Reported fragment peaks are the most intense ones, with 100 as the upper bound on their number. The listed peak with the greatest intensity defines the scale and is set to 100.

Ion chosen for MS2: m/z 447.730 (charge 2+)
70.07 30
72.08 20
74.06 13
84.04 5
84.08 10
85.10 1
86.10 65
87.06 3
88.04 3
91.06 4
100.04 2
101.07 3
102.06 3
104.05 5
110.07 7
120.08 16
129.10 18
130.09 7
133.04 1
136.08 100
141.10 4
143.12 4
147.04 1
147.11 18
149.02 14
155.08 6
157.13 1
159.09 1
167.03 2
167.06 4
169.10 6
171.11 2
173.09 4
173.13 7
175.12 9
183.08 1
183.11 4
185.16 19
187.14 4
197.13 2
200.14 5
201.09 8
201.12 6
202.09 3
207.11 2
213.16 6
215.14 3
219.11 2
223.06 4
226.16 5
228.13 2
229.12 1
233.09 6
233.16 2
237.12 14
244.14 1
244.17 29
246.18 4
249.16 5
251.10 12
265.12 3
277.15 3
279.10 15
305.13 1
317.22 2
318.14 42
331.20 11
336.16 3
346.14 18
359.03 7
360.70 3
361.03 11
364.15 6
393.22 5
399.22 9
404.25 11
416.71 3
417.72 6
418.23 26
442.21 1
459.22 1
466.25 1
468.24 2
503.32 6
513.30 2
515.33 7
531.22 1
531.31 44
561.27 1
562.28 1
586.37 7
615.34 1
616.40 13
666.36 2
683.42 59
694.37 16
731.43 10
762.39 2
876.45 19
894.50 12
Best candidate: [Acetyl]-GTYLSSPK (prob. 99%)
Matched intensity: 51%; Cleavages seen: 7 of 7; Neutral mass: 893.445 Da; Stretches of unproven order: none
What each peak is: {"y1": 147.11, "y2": 244.17, "y3": 331.20, "y4": 418.23, "y5": 531.31, "y6": 694.37, "b1": 100.04, "b2": 201.09, "b3": 364.15, "y1-H2O": 129.10, "y1-NH3": 130.09, "y2-H2O": 226.16, "y5-H2O": 513.30, "b2-H2O": 183.08, "b3-H2O": 346.14, "b4-H2O": 459.22, "a2": 173.09, "a3": 336.16, "internal LS-CO": 173.13, "internal LS-H2O": 183.11, "internal LS": 201.12, "internal TY-CO": 237.12, "internal YL-CO": 249.16, "internal TY": 265.12, "internal YL": 277.15, "Imm-P": 70.07, "Imm-T": 74.06, "Imm-K-NH3": 84.08, "Imm-L/I": 86.10, "Imm-Y": 136.08}

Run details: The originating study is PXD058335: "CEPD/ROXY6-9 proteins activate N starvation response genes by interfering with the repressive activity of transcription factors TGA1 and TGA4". The sample under study is from Arabidopsis thaliana. The sample: strain: Col-0; material: root; treatment: biotin 150 µM, 1 h; extract: streptavidin pull-down of biotinylated proteins. Peptides were produced with trypsin as the protease. MS used: Q Exactive HF. Fragments with a clear isotope pattern were recalculated as singly charged ions.